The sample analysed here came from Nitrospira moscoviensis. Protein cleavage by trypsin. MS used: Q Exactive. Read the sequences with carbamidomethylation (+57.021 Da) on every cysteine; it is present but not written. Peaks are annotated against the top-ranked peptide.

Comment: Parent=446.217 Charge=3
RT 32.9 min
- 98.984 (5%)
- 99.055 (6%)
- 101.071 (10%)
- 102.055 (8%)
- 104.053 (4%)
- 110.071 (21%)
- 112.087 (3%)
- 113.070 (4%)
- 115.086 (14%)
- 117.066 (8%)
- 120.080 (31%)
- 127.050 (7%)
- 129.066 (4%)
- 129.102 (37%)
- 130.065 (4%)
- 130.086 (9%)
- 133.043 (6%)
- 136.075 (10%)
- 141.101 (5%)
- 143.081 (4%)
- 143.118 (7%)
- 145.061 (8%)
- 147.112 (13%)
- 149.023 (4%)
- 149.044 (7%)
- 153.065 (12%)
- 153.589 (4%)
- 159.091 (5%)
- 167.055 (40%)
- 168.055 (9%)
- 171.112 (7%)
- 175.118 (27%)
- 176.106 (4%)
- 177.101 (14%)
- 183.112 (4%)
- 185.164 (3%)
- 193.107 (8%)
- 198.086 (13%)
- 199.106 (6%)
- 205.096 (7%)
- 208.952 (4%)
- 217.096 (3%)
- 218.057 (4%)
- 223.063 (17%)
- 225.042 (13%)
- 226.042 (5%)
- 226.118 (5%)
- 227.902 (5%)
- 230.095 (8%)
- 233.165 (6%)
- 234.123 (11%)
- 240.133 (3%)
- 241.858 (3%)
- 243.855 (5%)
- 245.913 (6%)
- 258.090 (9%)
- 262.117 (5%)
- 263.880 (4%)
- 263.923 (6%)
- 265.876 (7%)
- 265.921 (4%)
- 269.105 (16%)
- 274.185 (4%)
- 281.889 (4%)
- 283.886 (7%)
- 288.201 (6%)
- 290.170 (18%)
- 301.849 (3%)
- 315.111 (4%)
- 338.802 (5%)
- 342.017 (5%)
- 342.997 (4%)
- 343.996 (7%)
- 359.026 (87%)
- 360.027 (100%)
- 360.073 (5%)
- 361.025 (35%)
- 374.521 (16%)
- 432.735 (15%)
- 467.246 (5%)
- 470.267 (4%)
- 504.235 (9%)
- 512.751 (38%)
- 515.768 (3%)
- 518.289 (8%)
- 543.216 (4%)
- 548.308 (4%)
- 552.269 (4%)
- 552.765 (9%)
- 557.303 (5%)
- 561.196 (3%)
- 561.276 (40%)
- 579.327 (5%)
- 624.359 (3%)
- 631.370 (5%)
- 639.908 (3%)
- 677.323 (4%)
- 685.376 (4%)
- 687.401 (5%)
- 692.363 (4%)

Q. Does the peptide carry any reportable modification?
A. No, nothing to report.

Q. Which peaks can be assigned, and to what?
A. 175.118 [y1], 579.327 [y4], 290.170 [y4++], 432.735 [y7++], 512.751 [y8++], 561.276 [y9++], 374.521 [y9+++], 145.061 [b2], 504.235 [y8-NH3++], 552.269 [y9-H2O++], 552.765 [y9-NH3++], 127.050 [b2-H2O], 198.086 [b3-H2O], 117.066 [a2], 315.111 [PCG internal], 543.216 [PCGLD internal], 112.087 [immonium R-NH3], 120.080 [immonium F], 133.043 [immonium C(cam)]

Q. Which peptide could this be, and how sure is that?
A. GSAPCGLDTFRR, 99%